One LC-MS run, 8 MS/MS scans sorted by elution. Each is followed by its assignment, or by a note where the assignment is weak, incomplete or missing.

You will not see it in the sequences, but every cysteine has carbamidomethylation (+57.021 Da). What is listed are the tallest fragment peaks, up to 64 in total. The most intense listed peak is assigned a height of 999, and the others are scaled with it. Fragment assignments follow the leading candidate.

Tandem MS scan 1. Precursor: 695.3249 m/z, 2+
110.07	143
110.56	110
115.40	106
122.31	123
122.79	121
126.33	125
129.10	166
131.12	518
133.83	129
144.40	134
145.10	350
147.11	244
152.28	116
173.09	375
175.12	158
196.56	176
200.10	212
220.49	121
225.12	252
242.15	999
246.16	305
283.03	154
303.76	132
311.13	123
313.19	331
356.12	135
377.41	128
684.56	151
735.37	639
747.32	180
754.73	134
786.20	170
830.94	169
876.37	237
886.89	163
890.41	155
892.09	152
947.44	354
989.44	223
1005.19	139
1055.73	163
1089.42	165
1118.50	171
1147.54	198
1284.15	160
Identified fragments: 175.12 (y1) | 246.16 (y2) | 747.32 (y6) | 876.37 (y7) | 989.44 (y8) | 1118.50 (y9) | 173.09 (b2) | 145.10 (a2)
Ranking:
  TAVELEEQEDAR (90%)
Monoisotopic mass: 1388.6420 Da | Intensity explained: 21% | Protein: Pre-mRNA-processing factor 6 (PRPF6, A0A671WGW6) | Observed mass: 1388.635 Da

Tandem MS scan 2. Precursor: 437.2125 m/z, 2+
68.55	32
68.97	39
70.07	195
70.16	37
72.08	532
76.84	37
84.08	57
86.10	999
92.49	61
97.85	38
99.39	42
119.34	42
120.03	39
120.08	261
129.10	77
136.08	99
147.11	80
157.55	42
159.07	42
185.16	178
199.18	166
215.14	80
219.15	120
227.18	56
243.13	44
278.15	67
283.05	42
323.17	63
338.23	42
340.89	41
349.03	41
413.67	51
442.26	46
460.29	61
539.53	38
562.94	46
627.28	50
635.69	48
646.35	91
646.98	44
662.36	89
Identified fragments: 147.11 (y1) | 278.15 (y2) | 627.28 (y5) | 129.10 (y1-H2O) | 219.15 (a2) | 72.08 (immonium V) | 84.08 (immonium K-NH3) | 120.08 (immonium F) | 136.08 (immonium Y)
Ranking:
  VFDAYMK (35%)
Observed mass: 872.410 Da

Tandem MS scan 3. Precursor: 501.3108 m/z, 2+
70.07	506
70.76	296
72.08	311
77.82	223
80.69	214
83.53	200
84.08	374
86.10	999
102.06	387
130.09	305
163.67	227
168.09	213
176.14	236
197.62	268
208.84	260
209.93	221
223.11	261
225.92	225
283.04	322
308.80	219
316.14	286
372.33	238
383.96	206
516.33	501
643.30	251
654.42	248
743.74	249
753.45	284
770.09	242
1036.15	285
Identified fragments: 654.42 (y6) | 70.07 (immonium P) | 72.08 (immonium V) | 86.10 (immonium L/I)
Ranking:
  TVFLLGVPR (50%)
Observed mass: 1000.607 Da

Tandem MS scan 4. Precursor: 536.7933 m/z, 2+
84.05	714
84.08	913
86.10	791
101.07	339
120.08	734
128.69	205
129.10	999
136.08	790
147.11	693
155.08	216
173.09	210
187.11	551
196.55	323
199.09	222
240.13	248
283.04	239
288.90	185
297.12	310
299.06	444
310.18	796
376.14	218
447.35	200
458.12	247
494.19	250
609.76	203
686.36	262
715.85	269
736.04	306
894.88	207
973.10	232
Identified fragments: none
Ranking: no reliable match
Observed mass: 1071.572 Da

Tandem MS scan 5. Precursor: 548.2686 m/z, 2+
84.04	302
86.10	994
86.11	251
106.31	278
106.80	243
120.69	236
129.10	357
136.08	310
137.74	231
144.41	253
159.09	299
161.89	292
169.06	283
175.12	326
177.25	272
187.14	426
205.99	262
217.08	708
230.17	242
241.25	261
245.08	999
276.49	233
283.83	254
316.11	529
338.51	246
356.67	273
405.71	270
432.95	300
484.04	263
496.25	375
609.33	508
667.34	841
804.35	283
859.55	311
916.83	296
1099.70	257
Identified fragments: none
Ranking: no confident match
Observed mass: 1094.523 Da

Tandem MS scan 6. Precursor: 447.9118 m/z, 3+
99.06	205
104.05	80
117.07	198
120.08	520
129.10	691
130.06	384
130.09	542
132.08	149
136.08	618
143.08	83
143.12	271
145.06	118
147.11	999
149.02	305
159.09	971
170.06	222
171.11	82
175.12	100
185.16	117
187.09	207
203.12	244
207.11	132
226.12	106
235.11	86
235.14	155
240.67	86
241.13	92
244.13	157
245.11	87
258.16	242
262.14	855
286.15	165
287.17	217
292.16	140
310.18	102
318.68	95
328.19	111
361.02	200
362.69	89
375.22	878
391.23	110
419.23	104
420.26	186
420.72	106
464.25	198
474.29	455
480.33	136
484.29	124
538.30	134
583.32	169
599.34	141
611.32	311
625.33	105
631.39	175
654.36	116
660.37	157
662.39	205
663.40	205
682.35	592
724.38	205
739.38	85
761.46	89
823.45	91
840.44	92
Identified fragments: none
Ranking: unassigned
Observed mass: 1340.714 Da

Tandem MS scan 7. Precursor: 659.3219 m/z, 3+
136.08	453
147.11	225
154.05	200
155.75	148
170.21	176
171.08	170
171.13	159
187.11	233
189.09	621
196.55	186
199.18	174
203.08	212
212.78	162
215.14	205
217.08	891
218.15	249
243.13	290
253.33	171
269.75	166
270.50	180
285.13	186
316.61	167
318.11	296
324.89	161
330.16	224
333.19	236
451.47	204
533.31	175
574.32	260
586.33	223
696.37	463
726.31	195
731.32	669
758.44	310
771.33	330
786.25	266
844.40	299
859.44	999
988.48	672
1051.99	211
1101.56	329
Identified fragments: none
Ranking: not identified
Observed mass: 1974.944 Da

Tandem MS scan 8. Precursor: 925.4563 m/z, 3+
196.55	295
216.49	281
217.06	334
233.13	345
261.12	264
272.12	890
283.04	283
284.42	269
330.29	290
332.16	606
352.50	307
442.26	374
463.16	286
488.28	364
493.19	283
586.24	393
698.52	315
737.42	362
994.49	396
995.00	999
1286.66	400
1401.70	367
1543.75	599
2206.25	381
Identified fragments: 737.42 (y6) | 1286.66 (y11) | 1401.70 (y12) | 1543.75 (y14) | 994.49 (y18(2+)) | 272.12 (b3) | 332.16 (internal PYA)
Ranking:
  AAEATDDIPYAIAADDAIYSKFEVSK (60%)
Observed mass: 2773.347 Da

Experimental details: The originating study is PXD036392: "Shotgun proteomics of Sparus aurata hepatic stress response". Origin (species): Sparus aurata. Sample conditions: material: liver; trial: overcrowding; time: 54 days. The peptides result from digestion with trypsin. For these measurements the instrument was Q Exactive.